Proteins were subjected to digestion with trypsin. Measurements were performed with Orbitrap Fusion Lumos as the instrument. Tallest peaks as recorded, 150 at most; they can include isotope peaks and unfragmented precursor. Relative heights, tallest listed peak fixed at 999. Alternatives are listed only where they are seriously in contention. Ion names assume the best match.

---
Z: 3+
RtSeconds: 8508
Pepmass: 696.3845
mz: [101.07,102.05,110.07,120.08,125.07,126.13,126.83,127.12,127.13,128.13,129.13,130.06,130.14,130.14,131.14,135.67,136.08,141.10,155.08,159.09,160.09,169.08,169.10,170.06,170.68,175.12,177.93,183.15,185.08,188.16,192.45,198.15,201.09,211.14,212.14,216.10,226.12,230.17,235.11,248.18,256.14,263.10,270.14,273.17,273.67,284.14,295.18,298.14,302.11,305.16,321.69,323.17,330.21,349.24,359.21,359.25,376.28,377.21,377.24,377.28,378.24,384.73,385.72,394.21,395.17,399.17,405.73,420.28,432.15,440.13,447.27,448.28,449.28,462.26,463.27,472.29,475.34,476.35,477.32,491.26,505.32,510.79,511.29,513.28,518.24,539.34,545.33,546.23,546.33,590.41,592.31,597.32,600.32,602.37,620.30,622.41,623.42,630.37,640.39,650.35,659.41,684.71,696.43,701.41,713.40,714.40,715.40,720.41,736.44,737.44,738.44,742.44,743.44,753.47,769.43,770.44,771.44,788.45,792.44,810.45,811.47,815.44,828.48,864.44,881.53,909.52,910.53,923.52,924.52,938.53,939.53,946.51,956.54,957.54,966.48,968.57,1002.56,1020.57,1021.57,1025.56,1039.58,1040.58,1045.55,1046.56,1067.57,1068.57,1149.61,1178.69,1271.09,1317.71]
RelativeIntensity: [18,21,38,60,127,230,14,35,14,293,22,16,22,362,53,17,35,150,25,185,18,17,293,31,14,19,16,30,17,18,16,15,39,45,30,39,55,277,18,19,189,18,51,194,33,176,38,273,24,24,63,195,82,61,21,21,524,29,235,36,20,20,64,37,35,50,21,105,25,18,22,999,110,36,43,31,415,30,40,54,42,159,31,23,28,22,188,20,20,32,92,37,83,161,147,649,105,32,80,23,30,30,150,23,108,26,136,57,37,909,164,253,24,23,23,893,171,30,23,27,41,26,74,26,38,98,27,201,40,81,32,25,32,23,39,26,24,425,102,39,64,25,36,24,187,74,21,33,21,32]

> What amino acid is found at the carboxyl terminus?
Lysine (K)

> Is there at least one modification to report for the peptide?
Affirmative: a TMT 6/10/11-plex tag on the N-terminus, deamidation on N11 and a TMT 6/10/11-plex tag on K14.

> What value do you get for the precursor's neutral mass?
The value is 2086.132 Da, the product of (m/z − 1.00728) and 3.

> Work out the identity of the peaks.
b2	448.28
y4	737.44
b5	770.44
y3	622.41
y1	376.28
y6	1020.57
y2	475.34
tag reporter	130.14
int. AP	169.10
tag reporter	128.13
tag ion	230.17
int. PAE	298.14
a5	742.44
b1	377.24
tag reporter	126.13
y5	923.52
int. PPQ	323.17
int. PW-CO	256.14
b3	545.33
b8	1067.57
Imm-W	159.09
int. PW	284.14
b5 isotope	771.44
y4 isotope	738.44
y6^2	510.79
int. AP-CO	141.10
int. PPQPAE	620.30
b2 isotope	449.28
y3 isotope	623.42
a2	420.28
y6 isotope	1021.57
b7	938.53
b8 isotope	1068.57
a8	1039.58
a1	349.24
Imm-F	120.08
y4-NH3	720.41
int. PQ	226.12
int. PPQPA	491.26
tag reporter	131.14
int. PWN(deam)	399.17
y5 isotope	924.52
int. AE	201.09
int. APPQ	394.21
y5^2	462.26
y1 isotope	377.28
tag reporter	127.12
y9	1317.71
b7 isotope	939.53
y6^2 isotope	511.29
y2 isotope	476.35
a7	910.53
a8 isotope	1040.58
int. WN(deam)	302.11
a5 isotope	743.44
y9-H2O^2	650.35
tag reporter	129.13
tag reporter	130.14
y1-NH3	359.25
y7	1149.61
Imm-E	102.05
b3 isotope	546.33
b1 isotope	378.24
int. PWN(deam)F	546.23
Imm-W isotope	160.09
Imm-Q	101.07
int. N(deam)F	263.10
int. N(deam)F-CO	235.11
tag reporter	127.13

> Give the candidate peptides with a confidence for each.
(tmt)-FAPPQPAEPWN(deam)FVK(tmt)
Confidence: near certain